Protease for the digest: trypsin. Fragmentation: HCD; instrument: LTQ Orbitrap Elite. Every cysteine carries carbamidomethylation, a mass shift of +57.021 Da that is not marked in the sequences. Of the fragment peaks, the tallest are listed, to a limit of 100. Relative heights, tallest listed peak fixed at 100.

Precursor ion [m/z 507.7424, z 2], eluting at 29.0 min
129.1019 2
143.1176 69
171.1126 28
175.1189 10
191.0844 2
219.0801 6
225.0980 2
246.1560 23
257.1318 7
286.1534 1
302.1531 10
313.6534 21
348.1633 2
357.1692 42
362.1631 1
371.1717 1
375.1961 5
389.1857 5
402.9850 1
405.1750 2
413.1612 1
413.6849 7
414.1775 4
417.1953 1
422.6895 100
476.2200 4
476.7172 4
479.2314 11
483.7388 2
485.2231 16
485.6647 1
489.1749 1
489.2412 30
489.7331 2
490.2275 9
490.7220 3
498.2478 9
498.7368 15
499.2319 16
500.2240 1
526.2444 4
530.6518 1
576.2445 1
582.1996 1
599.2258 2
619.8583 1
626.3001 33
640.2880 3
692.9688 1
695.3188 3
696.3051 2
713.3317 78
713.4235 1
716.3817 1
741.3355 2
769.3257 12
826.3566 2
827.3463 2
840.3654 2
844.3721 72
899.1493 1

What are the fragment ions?
422.69 is y7^2, 713.33 is y6, 844.37 is y7, 143.12 is a2, 357.17 is y6^2, 626.30 is y5, 489.24 is y4, 171.11 is b2, 246.16 is y2, 313.65 is y5^2, 499.23 is precursor-NH3^2, 498.74 is precursor-H2O^2, 769.33 is b7, 479.23 is y8^2, 302.15 is b3, 175.12 is y1, 498.25 is a5, 413.68 is y7-H2O^2, 219.08 is internal MS, 389.19 is b4, 375.20 is y3, 526.24 is b5, 414.18 is y7-NH3^2, 695.32 is y6-H2O, 640.29 is b6, 225.10 is internal SH, 827.35 is y7-NH3, 840.37 is b8, 696.31 is y6-NH3, 826.36 is y7-H2O, 191.08 is internal MS-CO, 741.34 is a7, 348.16 is y6-H2O^2, 371.17 is b4-H2O

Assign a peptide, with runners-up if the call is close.
GIMSHNEAR
ID confidence: 99%

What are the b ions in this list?
b2, b3, b4, b5, b6, b7 and b8.

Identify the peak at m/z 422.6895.
mz=422.6895; ion=y7^2; description=the last 7 residues (MSHNEAR), charge 2+

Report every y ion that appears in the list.
y1, y2, y3, y4, y5, y6, y7 and y8.